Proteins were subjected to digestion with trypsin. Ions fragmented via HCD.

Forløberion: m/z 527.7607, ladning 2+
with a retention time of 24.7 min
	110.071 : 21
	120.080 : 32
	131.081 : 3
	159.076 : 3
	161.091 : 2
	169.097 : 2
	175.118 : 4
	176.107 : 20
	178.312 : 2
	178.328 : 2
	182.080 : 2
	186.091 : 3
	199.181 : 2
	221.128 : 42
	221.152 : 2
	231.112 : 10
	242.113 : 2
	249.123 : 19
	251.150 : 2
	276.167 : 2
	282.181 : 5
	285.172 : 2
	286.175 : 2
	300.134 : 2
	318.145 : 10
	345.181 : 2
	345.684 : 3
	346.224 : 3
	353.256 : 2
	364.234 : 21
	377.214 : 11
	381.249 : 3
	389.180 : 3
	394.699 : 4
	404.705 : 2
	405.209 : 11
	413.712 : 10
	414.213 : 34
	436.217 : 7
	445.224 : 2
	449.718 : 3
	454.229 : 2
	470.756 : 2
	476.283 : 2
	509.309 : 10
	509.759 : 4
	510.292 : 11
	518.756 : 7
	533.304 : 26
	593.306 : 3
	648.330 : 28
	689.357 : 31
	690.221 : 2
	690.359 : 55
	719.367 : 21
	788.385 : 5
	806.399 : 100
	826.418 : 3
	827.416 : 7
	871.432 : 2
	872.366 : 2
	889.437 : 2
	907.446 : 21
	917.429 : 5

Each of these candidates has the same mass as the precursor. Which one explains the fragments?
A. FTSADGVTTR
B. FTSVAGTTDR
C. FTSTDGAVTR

Option A.

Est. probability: 99%
Matched peaks:
| m/z | ion |
|---|---|
| 120.080 | immonium F |
| 131.081 | int SA-CO |
| 159.076 | int SA |
| 175.118 | y1+ |
| 221.128 | a2+ |
| 231.112 | b2-H2O+ |
| 249.123 | b2+ |
| 276.167 | y2+ |
| 318.145 | b3-H2O+ |
| 377.214 | y3+ |
| 389.180 | b4-H2O+ |
| 394.699 | y8-H2O++ |
| 445.224 | y9-H2O++ |
| 454.229 | y9++ |
| 476.283 | y4+ |
| 518.756 | prec-H2O++ |
| 533.304 | y5+ |
| 648.330 | y6+ |
| 719.367 | y7+ |
| 788.385 | y8-H2O+ |
| 806.399 | y8+ |
| 889.437 | y9-H2O+ |
| 907.446 | y9+ |